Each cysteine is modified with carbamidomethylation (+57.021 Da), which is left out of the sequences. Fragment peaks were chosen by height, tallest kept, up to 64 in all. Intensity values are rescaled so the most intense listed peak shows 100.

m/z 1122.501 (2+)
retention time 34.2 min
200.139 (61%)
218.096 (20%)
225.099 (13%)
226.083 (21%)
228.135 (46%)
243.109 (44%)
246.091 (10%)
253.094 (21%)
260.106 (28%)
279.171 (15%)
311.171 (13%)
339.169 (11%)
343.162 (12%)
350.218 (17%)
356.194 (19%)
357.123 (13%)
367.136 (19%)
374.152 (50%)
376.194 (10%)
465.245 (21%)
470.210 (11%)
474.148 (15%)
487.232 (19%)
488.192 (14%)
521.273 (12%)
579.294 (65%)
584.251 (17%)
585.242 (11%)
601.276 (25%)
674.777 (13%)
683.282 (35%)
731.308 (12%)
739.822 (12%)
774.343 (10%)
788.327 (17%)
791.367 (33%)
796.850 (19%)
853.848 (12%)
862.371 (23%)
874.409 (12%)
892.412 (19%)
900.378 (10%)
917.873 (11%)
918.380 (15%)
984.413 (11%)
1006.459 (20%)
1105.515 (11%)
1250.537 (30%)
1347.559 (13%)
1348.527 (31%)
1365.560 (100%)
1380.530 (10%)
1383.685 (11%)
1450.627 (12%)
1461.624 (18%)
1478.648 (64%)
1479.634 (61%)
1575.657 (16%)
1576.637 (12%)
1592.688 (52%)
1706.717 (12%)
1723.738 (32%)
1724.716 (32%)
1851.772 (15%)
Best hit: IVHDNPDTNDEDINMQNLF [very high, 99%]
Modifications: none
Chemical formula: C94H142N26O36S
Matched intensity: 81%
Bond coverage: 13 of 18
Precursor neutral mass: 2242.987 Da
Termini: one end was not made by the enzyme
What each peak is: 200.139 = IN-CO internal | 218.096 = NM-CO internal | 225.099 = HD-CO internal | 228.135 = IN internal | 243.109 = QN internal | 246.091 = NM internal | 253.094 = HD internal | 260.106 = MQ internal | 279.171 = y2 | 343.162 = DIN internal | 350.218 = b3 | 356.194 = QNL internal | 367.136 = HDN internal | 374.152 = NMQ internal | 376.194 = y3-NH3 | 465.245 = b4 | 474.148 = NDED internal | 487.232 = INMQ internal | 488.192 = NMQN internal | 521.273 = y4 | 579.294 = b5 | 674.777 = b12-NH3++ | 683.282 = b12++ | 731.308 = b13-NH3++ | 739.822 = b13++ | 774.343 = b7-NH3 | 788.327 = b14-NH3++ | 791.367 = b7 | 796.850 = b14++ | 853.848 = b15-NH3++ | 862.371 = b15++ | 874.409 = b8-H2O | 892.412 = b8 | 917.873 = b16-NH3++ | 918.380 = b16-NH3++ iso1 | 1006.459 = b9 | 1105.515 = y9-H2O | 1250.537 = b11 | 1347.559 = b12-H2O | 1348.527 = b12-NH3 | 1365.560 = b12 | 1461.624 = b13-NH3 | 1478.648 = b13 | 1575.657 = b14-NH3 | 1592.688 = b14 | 1706.717 = b15-NH3 | 1723.738 = b15 | 1851.772 = b16

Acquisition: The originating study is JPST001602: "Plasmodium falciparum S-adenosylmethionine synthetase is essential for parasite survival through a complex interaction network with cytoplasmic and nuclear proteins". Experimental condition: organism: Plasmodium falciparum; strain: NF54; extract: streptavidin pull-down of biotinylated proteins; method: nanoLC-MS/MS Orbitrap Exploris 480 DDA positive mode. Protein digestion was performed with trypsin. Fragmentation type: HCD.